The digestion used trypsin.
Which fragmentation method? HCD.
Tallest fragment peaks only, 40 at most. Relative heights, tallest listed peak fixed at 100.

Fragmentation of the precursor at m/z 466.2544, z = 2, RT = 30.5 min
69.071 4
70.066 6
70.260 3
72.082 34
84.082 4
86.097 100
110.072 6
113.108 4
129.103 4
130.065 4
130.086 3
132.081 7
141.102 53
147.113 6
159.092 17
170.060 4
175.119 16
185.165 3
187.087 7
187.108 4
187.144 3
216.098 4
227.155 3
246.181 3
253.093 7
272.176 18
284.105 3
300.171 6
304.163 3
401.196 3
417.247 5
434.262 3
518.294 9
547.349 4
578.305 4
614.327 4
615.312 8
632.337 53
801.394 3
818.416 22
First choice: IWNTLER
Estimated confidence: 99%
PTMs: none
Elemental formula: C42H66N12O12
Calculated monoisotopic mass: 930.4923 Da
Bond coverage: 6 of 6
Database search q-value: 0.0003
Observed mass: 930.494 Da
Assignments:
86.097  L/I immonium
632.337  y5+
818.416  y6+
272.176  a2+
159.092  W immonium
175.119  y1+
518.294  y4+
615.312  y5-NH3+
300.171  b2+
417.247  y3+
614.327  y5-H2O+
216.098  int(NT)
801.394  y6-NH3+
304.163  y2+
401.196  y6-NH3++